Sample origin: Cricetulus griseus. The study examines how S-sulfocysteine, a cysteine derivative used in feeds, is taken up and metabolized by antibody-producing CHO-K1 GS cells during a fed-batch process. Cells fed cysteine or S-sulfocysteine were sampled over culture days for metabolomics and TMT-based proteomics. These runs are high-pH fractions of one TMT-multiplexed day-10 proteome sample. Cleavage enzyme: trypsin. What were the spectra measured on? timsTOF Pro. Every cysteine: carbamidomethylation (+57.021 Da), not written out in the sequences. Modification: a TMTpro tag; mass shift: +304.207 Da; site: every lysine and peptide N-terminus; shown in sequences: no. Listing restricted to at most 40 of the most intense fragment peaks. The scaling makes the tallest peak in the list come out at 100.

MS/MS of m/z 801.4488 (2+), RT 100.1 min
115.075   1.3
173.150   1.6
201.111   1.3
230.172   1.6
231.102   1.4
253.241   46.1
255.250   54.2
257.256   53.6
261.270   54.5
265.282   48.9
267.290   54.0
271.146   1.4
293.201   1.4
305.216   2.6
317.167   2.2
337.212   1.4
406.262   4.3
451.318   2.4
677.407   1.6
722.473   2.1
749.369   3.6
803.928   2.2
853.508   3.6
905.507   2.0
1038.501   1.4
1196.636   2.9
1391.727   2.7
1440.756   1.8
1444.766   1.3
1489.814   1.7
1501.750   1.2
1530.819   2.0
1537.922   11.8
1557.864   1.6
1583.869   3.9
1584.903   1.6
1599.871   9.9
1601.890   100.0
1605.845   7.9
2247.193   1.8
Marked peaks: y(1) at 451.32, y(4) at 722.47, y(5) at 853.51, y(8) at 1196.64, b(1) at 406.26, b(4) at 749.37, b(7) at 1038.50, prec at 1601.89, cleaved tag at 305.22
Suggested sequence: TPMDMGTIK, strong, 90%
Mods: only the fixed ones | Elemental formula: C57[13C]14H122N12[15N]4O20S2 | Calculated monoisotopic mass: 1600.8814 Da | Precursor error: +1.0 ppm | Matched intensity: 24% | Order not shown by the fragments: P2-D4, G6-T7